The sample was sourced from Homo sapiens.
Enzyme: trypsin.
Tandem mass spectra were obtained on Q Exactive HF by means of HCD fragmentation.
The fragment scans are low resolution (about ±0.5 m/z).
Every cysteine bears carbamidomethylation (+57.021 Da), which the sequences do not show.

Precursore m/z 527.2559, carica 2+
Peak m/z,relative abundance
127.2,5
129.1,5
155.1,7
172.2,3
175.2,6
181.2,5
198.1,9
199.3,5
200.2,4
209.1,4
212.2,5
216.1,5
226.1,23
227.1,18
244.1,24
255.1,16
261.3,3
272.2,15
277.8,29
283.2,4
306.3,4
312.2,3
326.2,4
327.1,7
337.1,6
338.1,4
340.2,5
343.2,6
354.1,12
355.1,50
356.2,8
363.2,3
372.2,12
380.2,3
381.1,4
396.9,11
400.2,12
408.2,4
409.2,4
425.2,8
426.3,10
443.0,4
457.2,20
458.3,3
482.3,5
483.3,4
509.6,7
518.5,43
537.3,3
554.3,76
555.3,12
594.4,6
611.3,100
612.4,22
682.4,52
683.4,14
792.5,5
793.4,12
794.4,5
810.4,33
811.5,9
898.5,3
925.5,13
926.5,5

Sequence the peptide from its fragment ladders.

Since the precursor at m/z 527.2559 has charge 2+, its neutral mass is 1052.497 Da.

From the C-terminus, the y series, with water plus one proton (19.018) as its origin:
y1 175.2: +156.2 = R
y2 272.2: +97.0 = P
y3 343.2: +71.0 = A
y4 400.2: +57.0 = G
y5 457.2: +57.0 = G
y6 554.3: +97.1 = P
y7 611.3: +57.0 = G
y8 682.4: +71.1 = A
y9 810.4: +128.0 = K/Q
y10 925.5: +115.1 = D
From the end of the y ladder to the whole peptide (MH+): 128.0 = K/Q

Series: b; read from: N-terminus; start: a proton (1.007):
b2 244.1: +243.1 = possibly D + K/Q, or E + N, or G + W, or R + S
b3 372.2: +128.1 = K/Q

The spectrum is assigned to QDQAGPGGAPR, calculated mass 1052.500 Da. The masses do not tell K from Q, so that choice is not read from the ladders.

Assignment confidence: secure
Marked peaks: 175.2 -> y1, 272.2 -> y2, 343.2 -> y3, 400.2 -> y4, 457.2 -> y5, 554.3 -> y6, 277.8 -> y6^2+, 611.3 -> y7, 682.4 -> y8, 810.4 -> y9, 925.5 -> y10, 244.1 -> b2, 372.2 -> b3, 255.1 -> y2-NH3, 326.2 -> y3-NH3, 537.3 -> y6-NH3, 594.4 -> y7-NH3, 793.4 -> y9-NH3, 226.1 -> b2-H2O, 354.1 -> b3-H2O, 355.1 -> b3-NH3, 425.2 -> b4-H2O, 426.3 -> b4-NH3, 482.3 -> b5-H2O, 216.1 -> a2, 518.5 -> prec-H2O^2+, 356.2 -> b3-NH3 13C, 458.3 -> y5 13C, 555.3 -> y6 13C, 612.4 -> y7 13C, 683.4 -> y8 13C, 794.4 -> y9-NH3 13C, 811.5 -> y9 13C, 926.5 -> y10 13C